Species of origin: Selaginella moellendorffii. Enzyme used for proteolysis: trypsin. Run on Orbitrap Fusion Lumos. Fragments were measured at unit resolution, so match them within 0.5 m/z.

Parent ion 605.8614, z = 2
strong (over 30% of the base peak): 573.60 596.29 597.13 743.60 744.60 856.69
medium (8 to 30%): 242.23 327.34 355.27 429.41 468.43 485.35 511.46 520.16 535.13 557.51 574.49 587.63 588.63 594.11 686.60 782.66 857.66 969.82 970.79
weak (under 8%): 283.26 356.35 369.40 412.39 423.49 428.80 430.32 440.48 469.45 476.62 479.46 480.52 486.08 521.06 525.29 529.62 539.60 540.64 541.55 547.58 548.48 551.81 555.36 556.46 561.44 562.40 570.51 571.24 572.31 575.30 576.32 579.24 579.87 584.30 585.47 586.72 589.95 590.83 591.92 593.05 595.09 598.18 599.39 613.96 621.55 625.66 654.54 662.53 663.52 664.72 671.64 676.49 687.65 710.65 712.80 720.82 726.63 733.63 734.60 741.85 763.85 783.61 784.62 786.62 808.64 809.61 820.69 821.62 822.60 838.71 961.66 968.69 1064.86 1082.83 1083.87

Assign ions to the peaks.
b3	242.23
a4	327.34
b4	355.27
b4 M+1	356.35
y4	429.41
y4 M+1	430.32
a5	440.48
b5	468.43
b5 M+1	469.45
y9 2+	485.35
y10 2+	535.13
y5	557.51
precursor-H2O 2+	597.13
b7	654.54
y6	686.60
y6 M+1	687.65
y7	743.60
y7 M+1	744.60
b8	782.66
b8 M+1	783.61
y8-H2O	838.71
y8	856.69
y8 M+1	857.66
y9	969.82
y9 M+1	970.79
b11	1064.86

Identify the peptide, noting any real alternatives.
AAVILGEQPGKK
Confidence in the match: 0.99

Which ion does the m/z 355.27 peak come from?
It is b4 at m/z 355.27: the first 4 residues (AAVI), charge 1+.

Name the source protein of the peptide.
fumarate hydratase (SELMODRAFT_113300, D8SC31), residues 135 to 146 (not unique: other genes encoding it, 1).